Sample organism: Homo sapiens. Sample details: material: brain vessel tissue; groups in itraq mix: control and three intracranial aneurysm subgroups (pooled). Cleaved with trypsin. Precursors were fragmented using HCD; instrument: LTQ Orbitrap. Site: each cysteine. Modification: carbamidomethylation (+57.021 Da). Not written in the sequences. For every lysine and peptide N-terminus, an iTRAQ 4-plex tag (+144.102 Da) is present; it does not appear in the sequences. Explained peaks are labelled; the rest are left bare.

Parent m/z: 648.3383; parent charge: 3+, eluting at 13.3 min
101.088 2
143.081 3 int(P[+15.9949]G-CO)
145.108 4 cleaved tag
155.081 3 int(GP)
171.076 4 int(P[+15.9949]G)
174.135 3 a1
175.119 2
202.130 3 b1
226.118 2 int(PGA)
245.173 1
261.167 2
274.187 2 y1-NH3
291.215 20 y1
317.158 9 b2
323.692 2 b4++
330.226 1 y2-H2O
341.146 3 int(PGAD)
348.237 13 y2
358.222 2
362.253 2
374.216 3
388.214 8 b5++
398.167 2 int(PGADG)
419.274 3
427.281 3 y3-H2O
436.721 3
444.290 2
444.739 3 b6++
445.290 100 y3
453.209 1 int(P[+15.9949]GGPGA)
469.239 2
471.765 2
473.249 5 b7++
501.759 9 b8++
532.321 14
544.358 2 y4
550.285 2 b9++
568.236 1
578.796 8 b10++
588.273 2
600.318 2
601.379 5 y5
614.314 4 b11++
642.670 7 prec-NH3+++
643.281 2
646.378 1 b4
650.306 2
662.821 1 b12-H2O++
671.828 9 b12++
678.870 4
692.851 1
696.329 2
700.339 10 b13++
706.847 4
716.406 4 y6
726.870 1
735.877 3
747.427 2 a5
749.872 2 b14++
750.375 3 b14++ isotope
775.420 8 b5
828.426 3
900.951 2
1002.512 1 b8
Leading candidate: GDKGEP[+15.9949]GGPGADGVPGK
Reliability: fairly high, 90%
Mods: oxidation on P6
Chemical formula: C74[13C]9H135N22[15N]3O28
Calculated monoisotopic mass: 1942.0121 Da
Backbone bonds with an ion: 15 of 16
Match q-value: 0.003
Protein: Collagen alpha-1(III) chain (COL3A1, P02461)
Organism: Homo sapiens
Measured neutral mass: 1941.993 Da
Order not fixed by the main ion series: K3-G4